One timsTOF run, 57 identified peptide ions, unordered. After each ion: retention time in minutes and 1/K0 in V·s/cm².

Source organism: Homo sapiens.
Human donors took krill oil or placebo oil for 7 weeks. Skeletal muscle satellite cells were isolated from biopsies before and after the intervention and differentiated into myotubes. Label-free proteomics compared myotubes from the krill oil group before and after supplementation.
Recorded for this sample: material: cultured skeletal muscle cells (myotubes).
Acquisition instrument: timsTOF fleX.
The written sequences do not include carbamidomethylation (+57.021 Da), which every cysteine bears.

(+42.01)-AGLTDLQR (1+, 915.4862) RT 25.9 min; 1/K0 = 1.271
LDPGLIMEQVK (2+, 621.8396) RT 34.8 min; 1/K0 = 0.861
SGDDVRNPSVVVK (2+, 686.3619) RT 12.3 min; 1/K0 = 0.882
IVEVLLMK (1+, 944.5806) RT 32.2 min; 1/K0 = 1.276
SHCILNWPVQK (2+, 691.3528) RT 24.8 min; 1/K0 = 0.901
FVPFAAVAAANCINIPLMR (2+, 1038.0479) RT 56.1 min; 1/K0 = 1.100
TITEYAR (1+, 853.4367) RT 10.1 min; 1/K0 = 1.231
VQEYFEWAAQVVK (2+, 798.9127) RT 41.6 min; 1/K0 = 0.961
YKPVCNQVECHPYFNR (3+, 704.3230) RT 15.4 min; 1/K0 = 0.889
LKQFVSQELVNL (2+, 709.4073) RT 36.3 min; 1/K0 = 0.917
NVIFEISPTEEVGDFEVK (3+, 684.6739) RT 47.0 min; 1/K0 = 0.854
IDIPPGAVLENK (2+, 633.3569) RT 29.3 min; 1/K0 = 0.866
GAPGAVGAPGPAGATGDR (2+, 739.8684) RT 13.5 min; 1/K0 = 0.891
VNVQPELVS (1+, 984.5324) RT 25.9 min; 1/K0 = 1.272
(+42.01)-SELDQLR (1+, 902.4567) RT 25.1 min; 1/K0 = 1.246
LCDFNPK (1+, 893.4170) RT 13.0 min; 1/K0 = 1.254
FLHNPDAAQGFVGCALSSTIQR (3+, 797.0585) RT 35.0 min; 1/K0 = 0.885
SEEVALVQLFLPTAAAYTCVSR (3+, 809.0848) RT 58.4 min; 1/K0 = 0.977
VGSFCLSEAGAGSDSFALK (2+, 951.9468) RT 35.3 min; 1/K0 = 1.051
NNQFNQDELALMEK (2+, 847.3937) RT 29.3 min; 1/K0 = 0.980
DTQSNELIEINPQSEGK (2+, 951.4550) RT 27.0 min; 1/K0 = 1.023
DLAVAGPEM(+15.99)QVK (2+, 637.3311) RT 19.4 min; 1/K0 = 0.859
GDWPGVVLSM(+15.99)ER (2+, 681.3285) RT 31.2 min; 1/K0 = 0.877
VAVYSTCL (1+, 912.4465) RT 26.9 min; 1/K0 = 1.260
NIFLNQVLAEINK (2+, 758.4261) RT 50.4 min; 1/K0 = 0.937
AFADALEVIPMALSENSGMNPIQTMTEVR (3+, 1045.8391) RT 61.6 min; 1/K0 = 0.979
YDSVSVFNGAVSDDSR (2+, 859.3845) RT 27.0 min; 1/K0 = 0.977
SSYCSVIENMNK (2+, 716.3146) RT 22.2 min; 1/K0 = 0.900
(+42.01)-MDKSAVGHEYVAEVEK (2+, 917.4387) RT 54.1 min; 1/K0 = 1.054
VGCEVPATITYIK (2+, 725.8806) RT 28.2 min; 1/K0 = 0.917
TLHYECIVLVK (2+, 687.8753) RT 26.7 min; 1/K0 = 0.934
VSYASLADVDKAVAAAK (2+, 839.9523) RT 29.6 min; 1/K0 = 1.095
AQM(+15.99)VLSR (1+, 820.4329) RT 12.3 min; 1/K0 = 1.191
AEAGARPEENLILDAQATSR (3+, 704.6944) RT 24.0 min; 1/K0 = 0.888
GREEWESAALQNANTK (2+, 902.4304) RT 17.2 min; 1/K0 = 0.989
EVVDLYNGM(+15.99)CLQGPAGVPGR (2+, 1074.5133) RT 32.1 min; 1/K0 = 1.092
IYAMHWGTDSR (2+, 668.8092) RT 19.8 min; 1/K0 = 0.895
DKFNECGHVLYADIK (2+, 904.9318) RT 21.0 min; 1/K0 = 1.014
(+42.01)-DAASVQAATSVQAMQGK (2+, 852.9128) RT 37.1 min; 1/K0 = 0.984
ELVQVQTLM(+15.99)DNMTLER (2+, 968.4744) RT 35.8 min; 1/K0 = 1.051
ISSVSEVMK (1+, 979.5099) RT 16.4 min; 1/K0 = 1.272
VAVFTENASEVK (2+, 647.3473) RT 19.9 min; 1/K0 = 0.879
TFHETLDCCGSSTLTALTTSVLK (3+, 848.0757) RT 41.4 min; 1/K0 = 0.909
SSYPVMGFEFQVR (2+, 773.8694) RT 40.0 min; 1/K0 = 0.938
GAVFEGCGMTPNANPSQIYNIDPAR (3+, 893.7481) RT 37.9 min; 1/K0 = 0.910
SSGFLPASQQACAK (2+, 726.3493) RT 17.2 min; 1/K0 = 0.926
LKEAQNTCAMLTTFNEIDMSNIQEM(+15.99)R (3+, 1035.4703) RT 38.7 min; 1/K0 = 0.945
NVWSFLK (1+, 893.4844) RT 34.5 min; 1/K0 = 1.259
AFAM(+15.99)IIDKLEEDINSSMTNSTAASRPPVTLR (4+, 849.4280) RT 53.0 min; 1/K0 = 0.946
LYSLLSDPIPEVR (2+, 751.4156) RT 42.6 min; 1/K0 = 0.950
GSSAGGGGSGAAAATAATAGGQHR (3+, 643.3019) RT 8.4 min; 1/K0 = 0.872
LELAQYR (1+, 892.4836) RT 17.5 min; 1/K0 = 1.256
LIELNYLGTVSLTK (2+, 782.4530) RT 44.1 min; 1/K0 = 0.966
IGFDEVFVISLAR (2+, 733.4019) RT 54.6 min; 1/K0 = 0.921
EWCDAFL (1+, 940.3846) RT 43.2 min; 1/K0 = 1.261
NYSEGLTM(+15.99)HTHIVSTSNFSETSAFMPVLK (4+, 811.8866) RT 37.0 min; 1/K0 = 0.942
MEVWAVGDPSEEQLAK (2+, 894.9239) RT 33.0 min; 1/K0 = 1.005